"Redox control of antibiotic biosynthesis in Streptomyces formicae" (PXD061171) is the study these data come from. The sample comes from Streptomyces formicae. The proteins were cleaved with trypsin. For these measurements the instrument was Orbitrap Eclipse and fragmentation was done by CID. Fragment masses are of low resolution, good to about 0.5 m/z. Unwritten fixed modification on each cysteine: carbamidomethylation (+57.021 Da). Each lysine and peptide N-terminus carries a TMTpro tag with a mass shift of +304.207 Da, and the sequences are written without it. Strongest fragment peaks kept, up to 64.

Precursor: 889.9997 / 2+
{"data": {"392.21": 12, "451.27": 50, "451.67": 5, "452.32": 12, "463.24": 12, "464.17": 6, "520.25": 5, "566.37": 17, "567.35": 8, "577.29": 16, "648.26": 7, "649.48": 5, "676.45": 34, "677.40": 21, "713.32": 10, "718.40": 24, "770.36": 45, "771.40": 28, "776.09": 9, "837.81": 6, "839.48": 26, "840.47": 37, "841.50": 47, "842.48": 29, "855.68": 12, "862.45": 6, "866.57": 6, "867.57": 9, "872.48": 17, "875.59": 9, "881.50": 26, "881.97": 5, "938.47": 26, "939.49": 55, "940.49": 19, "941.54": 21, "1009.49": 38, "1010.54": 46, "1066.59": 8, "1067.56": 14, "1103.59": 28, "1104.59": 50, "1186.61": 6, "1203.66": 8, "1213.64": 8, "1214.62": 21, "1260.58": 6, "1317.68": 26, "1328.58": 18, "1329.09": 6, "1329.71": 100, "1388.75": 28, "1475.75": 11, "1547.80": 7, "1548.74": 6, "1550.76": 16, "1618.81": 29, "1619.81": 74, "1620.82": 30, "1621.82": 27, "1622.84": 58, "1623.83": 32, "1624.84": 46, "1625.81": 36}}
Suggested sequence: SAGGVYVAGFDK
Reliability: almost certain, 99%
Other contenders: none
Mods: only the fixed ones; Monoisotopic mass: 1777.9860 Da; Precursor error: -0.6 ppm; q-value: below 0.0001; Protein's organism: Streptomyces formicae
Matched peaks: 392.21 b1 | 451.27 y1 | 463.24 b2 | 520.25 b3 | 566.37 y2 | 567.35 y2 iso1 | 577.29 b4 | 648.26 a5 | 676.45 b5 | 713.32 y3 | 770.36 y4 | 771.40 y4 iso1 | 839.48 b6 | 841.50 y5 | 842.48 y5 iso1 | 938.47 b7 | 1009.49 b8 | 1066.59 b9 | 1103.59 y7 | 1213.64 b10 | 1328.58 b11